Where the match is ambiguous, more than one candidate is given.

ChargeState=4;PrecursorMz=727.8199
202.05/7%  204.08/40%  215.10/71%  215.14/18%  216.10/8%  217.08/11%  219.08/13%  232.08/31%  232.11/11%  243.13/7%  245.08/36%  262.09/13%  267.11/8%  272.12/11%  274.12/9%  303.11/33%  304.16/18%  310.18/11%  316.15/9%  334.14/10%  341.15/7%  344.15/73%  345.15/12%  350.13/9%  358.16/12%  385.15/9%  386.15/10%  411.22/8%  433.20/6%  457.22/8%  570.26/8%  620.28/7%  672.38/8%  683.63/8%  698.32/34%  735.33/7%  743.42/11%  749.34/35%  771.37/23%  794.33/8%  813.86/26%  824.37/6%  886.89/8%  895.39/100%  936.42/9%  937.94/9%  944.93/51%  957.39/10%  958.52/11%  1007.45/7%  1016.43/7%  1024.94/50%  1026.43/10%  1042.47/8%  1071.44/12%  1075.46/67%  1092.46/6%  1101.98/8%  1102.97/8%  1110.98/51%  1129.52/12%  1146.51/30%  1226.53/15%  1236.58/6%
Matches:
1) VDEIC[Carbamidomethyl]AATC[Carbamidomethyl]VYEGNREEVDQHEER (prob. 99%)
Theoretical neutral mass: 2907.2399 Da | Error: +3.6 ppm | Matched intensity: 76% | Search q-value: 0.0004 | Protein's organism: Caenorhabditis elegans | Observed mass: 2907.250 Da
Peak labels: 204.08 internal C[Carbamidomethyl]A-CO | 215.10 b2 | 215.14 internal EI-CO | 217.08 internal DE-CO | 232.08 internal C[Carbamidomethyl]A | 243.13 internal EI | 245.08 internal DE | 262.09 internal TC[Carbamidomethyl] | 274.12 internal IC[Carbamidomethyl] | 303.11 internal C[Carbamidomethyl]AA | 304.16 y2 | 316.15 a3 | 341.15 y5-NH3++ | 344.15 b3 | 350.13 internal YEG | 358.16 internal DEI | 433.20 y3 | 457.22 b4 | 570.26 y4 | 683.63 y16+++ | 698.32 y5 | 749.34 y12++ | 813.86 y13++ | 886.89 y14-NH3++ | 895.39 y14++ | 936.42 y15-NH3++ | 944.93 y15++ | 1016.43 y16-NH3++ | 1024.94 y16++ | 1075.46 y17++ | 1101.98 y18-H2O++ | 1110.98 y18++ | 1146.51 y19++ | 1226.53 y20++

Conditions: Species listed for the study: Caenorhabditis elegans and Homo sapiens. The proteins had been digested by trypsin. Measured on Q Exactive HF (HCD).